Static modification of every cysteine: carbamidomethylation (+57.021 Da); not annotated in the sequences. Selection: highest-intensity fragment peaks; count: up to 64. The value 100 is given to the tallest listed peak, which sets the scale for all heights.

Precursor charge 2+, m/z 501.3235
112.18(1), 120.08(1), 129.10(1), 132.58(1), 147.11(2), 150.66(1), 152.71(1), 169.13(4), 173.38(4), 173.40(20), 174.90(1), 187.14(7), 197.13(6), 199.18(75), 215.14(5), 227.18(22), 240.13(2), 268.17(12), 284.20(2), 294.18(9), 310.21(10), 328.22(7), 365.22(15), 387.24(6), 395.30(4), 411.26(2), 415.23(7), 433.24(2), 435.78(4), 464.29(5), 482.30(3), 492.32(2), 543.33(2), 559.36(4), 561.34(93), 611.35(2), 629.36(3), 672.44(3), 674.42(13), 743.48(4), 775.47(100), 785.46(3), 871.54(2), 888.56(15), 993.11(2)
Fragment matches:
  120.08 immonium F
  129.10 y1-H2O
  147.11 y1
  169.13 int PV-CO
  187.14 int IT-CO
  197.13 int PV
  199.18 a2
  215.14 int IT
  227.18 b2
  268.17 int PVA
  294.18 y2
  310.21 b3-H2O
  328.22 b3
  365.22 y3
  411.26 int TIPV
  415.23 int PVAF
  435.78 y8-H2O(2+)
  464.29 y4
  492.32 parent-H2O(2+)
  561.34 y5
  674.42 y6
  775.47 y7
  888.56 y8
Likeliest peptide: IITIPVAFK (confidence 0.99)
Molecular formula: C50H84N10O11
Theoretical neutral mass: 1000.6321 Da
Error: +0.3 ppm
From protein: Aerobic cobaltochelatase subunit CobN (cobN, A0A0D8FQX3)
Protein positions: 285-293
Organism: Ferrimicrobium acidiphilum
Observed mass: 1000.632 Da
Order not fixed by the main ion series: none

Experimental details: Origin (species): Ferrimicrobium acidiphilum DSM 19497. The sample: run type: fraction series; strain: DSM 19497; material: cells; fraction: basic reverse phase fraction 05. Proteins were digested with trypsin. The spectra come from Orbitrap Fusion, and fragmentation was by HCD.